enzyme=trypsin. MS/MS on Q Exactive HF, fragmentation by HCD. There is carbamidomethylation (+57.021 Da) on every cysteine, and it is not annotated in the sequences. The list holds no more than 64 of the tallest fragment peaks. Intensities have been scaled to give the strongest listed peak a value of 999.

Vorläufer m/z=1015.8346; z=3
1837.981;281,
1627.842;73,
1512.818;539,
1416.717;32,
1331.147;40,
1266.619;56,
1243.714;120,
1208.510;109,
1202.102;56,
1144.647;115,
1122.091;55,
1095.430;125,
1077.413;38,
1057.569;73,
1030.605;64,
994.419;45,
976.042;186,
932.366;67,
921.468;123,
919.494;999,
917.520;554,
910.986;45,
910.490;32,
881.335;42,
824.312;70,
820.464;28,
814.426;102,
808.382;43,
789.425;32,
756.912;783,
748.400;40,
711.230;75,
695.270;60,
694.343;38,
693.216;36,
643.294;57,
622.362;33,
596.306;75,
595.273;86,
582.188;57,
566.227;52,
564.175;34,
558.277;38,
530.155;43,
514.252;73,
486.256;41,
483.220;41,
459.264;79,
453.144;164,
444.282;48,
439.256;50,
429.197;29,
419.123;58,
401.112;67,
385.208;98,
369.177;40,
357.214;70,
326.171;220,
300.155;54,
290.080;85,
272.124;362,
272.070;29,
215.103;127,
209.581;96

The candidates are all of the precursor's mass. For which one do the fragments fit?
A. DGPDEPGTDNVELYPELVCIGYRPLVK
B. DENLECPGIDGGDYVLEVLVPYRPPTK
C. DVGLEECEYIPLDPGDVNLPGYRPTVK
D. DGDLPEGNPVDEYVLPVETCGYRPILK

Answer: C

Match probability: 99%
Ions assigned: y17++ 919.494, y14++ 756.912, y8 917.520, y14 1512.818, b3 272.124, y17 1837.981, internal-PLD 326.171, y18++ 976.042, internal-CEY 453.144, b2 215.103, b9 1095.430, y11 1243.714, y10 1144.647, b10 1208.510, y15++ 814.426, b4 385.208, internal-PLDPGD 595.273, internal-EC 290.080, y8++ 459.264, internal-PGDVNL 596.306, y19++ 1057.569, y15 1627.842, b5 514.252, a4 357.214, b8 932.366, internal-EEC-H2O 401.112, y9 1030.605, internal-EEC 419.123, b6 643.294, internal-ECEY 582.188, y21++ 1202.102, y22++ 1266.619, y20++ 1122.091, internal-GLE 300.155, internal-CEYI 566.227, internal-IPLD 439.256, y4 444.282, y17-NH3++ 910.986, internal-PGDVN 483.220, a5 486.256, y23++ 1331.147, internal-PGDV 369.177, y14-NH3++ 748.400, b9-H2O 1077.413, y11++ 622.362, y17-H2O++ 910.490, internal-EC-H2O 272.070, internal-GLEE 429.197, y7 820.464